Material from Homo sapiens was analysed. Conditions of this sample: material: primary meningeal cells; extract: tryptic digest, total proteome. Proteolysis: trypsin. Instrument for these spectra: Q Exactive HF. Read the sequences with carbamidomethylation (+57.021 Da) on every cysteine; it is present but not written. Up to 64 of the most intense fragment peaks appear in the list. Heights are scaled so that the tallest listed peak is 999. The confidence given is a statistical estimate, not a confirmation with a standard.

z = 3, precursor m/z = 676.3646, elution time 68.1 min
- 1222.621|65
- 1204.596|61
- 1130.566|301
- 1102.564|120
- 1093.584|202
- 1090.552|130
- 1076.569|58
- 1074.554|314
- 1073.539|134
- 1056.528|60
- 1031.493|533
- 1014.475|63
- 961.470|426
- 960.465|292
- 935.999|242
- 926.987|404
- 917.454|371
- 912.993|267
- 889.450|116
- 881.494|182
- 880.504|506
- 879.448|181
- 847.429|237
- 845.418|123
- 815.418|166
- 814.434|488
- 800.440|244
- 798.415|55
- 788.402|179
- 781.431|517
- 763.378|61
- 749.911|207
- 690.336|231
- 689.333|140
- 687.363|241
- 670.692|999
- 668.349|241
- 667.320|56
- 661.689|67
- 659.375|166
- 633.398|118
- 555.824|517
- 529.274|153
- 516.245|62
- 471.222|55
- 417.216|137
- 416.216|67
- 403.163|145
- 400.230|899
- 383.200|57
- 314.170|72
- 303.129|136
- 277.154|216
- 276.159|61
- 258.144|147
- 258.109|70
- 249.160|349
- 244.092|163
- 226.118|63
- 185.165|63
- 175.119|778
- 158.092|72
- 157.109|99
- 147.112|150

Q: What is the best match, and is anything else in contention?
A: RLQSAMTEGGVVLREPQR
P(correct): 0.99

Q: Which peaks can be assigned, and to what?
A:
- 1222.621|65 [n/a]
- 1204.596|61 [n/a]
- 1130.566|301 [b11]
- 1102.564|120 [a11]
- 1093.584|202 [n/a]
- 1090.552|130 [n/a]
- 1076.569|58 [n/a]
- 1074.554|314 [n/a]
- 1073.539|134 [n/a]
- 1056.528|60 [n/a]
- 1031.493|533 [b10]
- 1014.475|63 [b10-NH3]
- 961.470|426 [n/a]
- 960.465|292 [n/a]
- 935.999|242 [y17^2]
- 926.987|404 [b17^2]
- 917.454|371 [b8]
- 912.993|267 [n/a]
- 889.450|116 [a8]
- 881.494|182 [n/a]
- 880.504|506 [y7-NH3]
- 879.448|181 [y16^2]
- 847.429|237 [n/a]
- 845.418|123 [n/a]
- 815.418|166 [y15^2]
- 814.434|488 [b15^2]
- 800.440|244 [n/a]
- 798.415|55 [n/a]
- 788.402|179 [b7]
- 781.431|517 [y6-NH3]
- 763.378|61 [n/a]
- 749.911|207 [b14^2]
- 690.336|231 [n/a]
- 689.333|140 [n/a]
- 687.363|241 [b6]
- 670.692|999 [parent-NH3^3]
- 668.349|241 [y5-NH3]
- 667.320|56 [n/a]
- 661.689|67 [n/a]
- 659.375|166 [n/a]
- 633.398|118 [n/a]
- 555.824|517 [y10^2]
- 529.274|153 [y4]
- 516.245|62 [b10^2]
- 471.222|55 [n/a]
- 417.216|137 [n/a]
- 416.216|67 [n/a]
- 403.163|145 [n/a]
- 400.230|899 [y3]
- 383.200|57 [y3-NH3]
- 314.170|72 [n/a]
- 303.129|136 [n/a]
- 277.154|216 [n/a]
- 276.159|61 [n/a]
- 258.144|147 [n/a]
- 258.109|70 [n/a]
- 249.160|349 [n/a]
- 244.092|163 [int. EGG]
- 226.118|63 [int. PQ]
- 185.165|63 [n/a]
- 175.119|778 [y1]
- 158.092|72 [y1-NH3]
- 157.109|99 [y1-H2O]
- 147.112|150 [n/a]

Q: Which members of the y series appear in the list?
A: y1, y3, y4, y10, y15, y16 and y17.